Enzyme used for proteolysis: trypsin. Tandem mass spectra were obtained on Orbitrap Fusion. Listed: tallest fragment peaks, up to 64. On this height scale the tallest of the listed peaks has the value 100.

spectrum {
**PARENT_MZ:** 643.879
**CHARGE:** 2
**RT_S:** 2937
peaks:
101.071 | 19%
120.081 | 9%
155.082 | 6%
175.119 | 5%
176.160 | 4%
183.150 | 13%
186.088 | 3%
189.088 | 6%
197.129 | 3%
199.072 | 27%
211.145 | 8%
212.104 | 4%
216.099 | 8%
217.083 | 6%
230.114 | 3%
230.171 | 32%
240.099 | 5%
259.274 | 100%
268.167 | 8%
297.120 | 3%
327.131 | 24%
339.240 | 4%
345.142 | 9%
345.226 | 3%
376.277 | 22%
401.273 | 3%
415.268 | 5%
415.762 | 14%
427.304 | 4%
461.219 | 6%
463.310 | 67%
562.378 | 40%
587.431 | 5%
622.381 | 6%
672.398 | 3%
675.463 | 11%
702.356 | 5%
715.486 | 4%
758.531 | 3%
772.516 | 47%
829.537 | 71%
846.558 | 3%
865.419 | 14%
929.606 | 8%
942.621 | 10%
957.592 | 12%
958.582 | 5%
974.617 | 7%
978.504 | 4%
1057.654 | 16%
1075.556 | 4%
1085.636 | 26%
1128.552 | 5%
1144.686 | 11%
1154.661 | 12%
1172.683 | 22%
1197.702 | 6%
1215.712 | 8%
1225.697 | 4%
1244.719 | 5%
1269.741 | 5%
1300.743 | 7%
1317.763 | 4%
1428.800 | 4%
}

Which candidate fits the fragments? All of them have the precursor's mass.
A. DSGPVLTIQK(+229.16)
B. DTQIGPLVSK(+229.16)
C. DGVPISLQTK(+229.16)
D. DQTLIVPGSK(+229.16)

The peptide is DTQIGPLVSK(+229.16) (B).

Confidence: secure
Fragment annotation: 101.071 [immonium Q]; 155.082 [int. GP]; 183.150 [int. PL-CO]; 189.088 [a2]; 199.072 [b2-H2O]; 211.145 [int. PL]; 212.104 [int. TQ-H2O]; 217.083 [b2]; 230.114 [int. TQ]; 230.171 [whole tag]; 268.167 [int. IGP]; 327.131 [b3-H2O]; 345.142 [b3]; 376.277 [y1]; 415.268 [y6++]; 463.310 [y2]; 562.378 [y3]; 675.463 [y4]; 772.516 [y5]; 829.537 [y6]; 942.621 [y7]